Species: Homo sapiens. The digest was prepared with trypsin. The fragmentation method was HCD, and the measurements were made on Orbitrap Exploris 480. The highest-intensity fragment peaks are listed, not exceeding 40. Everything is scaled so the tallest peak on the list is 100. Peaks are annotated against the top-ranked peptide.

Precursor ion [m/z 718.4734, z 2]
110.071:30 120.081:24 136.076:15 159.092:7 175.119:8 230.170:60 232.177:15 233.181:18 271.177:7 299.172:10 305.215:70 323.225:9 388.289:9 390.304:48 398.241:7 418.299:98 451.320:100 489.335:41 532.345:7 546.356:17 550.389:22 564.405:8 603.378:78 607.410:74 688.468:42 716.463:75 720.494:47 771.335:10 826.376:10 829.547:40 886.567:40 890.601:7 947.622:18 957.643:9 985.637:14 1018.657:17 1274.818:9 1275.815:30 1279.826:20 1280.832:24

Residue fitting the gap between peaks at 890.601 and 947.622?
A residue mass of 57.021, that of glycine (G), matches the observed gap of 57.021.

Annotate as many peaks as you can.
299.17: internal AGGI; 305.22: tag ion; 390.30: a1; 418.30: b1; 451.32: y1; 489.34: b2; 546.36: b3; 550.39: y2; 603.38: b4; 607.41: y3; 688.47: a5; 716.46: b5; 720.49: y4; 829.55: b6; 886.57: b7; 890.60: y6; 947.62: y7; 957.64: a8; 985.64: b8; 1018.66: y8

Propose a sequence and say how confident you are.
(tmtpro)-LAGGIIGVK(tmtpro) [99%]